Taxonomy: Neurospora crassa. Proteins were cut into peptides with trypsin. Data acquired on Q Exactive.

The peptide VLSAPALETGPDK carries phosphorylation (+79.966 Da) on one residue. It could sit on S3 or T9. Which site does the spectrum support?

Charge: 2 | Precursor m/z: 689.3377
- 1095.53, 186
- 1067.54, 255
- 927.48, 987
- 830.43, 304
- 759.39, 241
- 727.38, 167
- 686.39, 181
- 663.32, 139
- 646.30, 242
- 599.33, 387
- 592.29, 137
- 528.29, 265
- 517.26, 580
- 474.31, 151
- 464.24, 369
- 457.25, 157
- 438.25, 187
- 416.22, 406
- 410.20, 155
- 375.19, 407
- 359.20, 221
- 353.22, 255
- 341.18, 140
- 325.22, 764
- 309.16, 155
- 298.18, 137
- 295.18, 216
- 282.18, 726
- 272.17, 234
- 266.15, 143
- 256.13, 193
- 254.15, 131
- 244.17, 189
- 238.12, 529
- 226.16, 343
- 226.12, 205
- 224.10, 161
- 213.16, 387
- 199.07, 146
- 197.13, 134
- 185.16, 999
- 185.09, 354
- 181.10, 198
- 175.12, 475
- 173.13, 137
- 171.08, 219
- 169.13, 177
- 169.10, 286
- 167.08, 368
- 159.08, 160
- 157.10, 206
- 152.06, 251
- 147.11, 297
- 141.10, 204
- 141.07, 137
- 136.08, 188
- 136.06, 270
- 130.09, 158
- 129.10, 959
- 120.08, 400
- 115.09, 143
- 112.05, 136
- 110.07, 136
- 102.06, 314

S3 accounts for y9²⁺ at 464.24, y5 at 517.26 and y9 at 927.48, which T9 cannot do. The peptide is VLS(ph)APALETGPDK; the site is S3.

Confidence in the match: 0.99
Peak labels: [(102.06, "immonium E"), (129.10, "y1-H2O"), (130.09, "y1-NH3"), (147.11, "y1"), (185.16, "a2"), (213.16, "b2"), (238.12, "internal-TGP-H2O"), (256.13, "internal-TGP"), (282.18, "b3-H3PO4"), (341.18, "y3-H2O"), (353.22, "b4-H3PO4"), (359.20, "y3"), (416.22, "y4"), (464.24, "y9²⁺"), (517.26, "y5"), (646.30, "y6"), (759.39, "y7"), (830.43, "y8"), (927.48, "y9"), (1067.54, "y11-H3PO4")]